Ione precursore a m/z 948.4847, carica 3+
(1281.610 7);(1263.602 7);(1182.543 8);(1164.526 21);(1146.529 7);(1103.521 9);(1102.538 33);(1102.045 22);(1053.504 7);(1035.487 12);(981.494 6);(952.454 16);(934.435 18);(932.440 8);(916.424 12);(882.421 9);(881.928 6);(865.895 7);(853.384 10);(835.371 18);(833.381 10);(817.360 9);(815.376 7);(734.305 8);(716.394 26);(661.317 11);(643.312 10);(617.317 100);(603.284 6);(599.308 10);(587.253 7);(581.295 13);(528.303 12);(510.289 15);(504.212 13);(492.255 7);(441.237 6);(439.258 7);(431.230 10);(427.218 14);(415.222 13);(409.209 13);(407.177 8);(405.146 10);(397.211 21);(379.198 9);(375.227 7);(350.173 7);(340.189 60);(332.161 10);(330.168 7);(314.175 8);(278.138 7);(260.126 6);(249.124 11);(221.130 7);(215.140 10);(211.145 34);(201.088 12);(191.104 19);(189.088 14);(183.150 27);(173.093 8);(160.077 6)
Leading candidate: EAITLIPIETPGDHEFVSEQYVVEK
Assignment confidence: 90%
Theoretical neutral mass: 2842.4277 Da
Error: +1.6 ppm
Matched intensity: 21%
Residues whose order the peaks leave open: E1-A2, I8-E9, G12-V17, S18-V22, V23-K25
Peak identities:
| m/z | ion |
|---|---|
| 173.09 | a2 |
| 201.09 | b2 |
| 314.18 | b3 |
| 375.23 | y3 |
| 397.21 | b4-H2O |
| 415.22 | b4 |
| 510.29 | b5-H2O |
| 528.30 | b5 |
| 833.38 | y14^2 |
| 881.93 | y15^2 |
| 932.44 | y16^2 |
| 981.49 | y8 |
| 1053.50 | y18^2 |
| 1102.05 | y19^2 |
| 1102.54 | y19^2+i |

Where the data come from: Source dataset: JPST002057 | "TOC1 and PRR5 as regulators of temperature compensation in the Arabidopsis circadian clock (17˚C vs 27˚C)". organism=Arabidopsis thaliana. The study asks how the Arabidopsis circadian clock keeps a near-24 h period across ambient temperatures, focusing on the clock repressors TOC1 and PRR5 and their temperature-dependent ubiquitination and degradation by the E3 ligase LKP2. Protease: trypsin. Which instrument and fragmentation? Orbitrap Exploris 480 and HCD.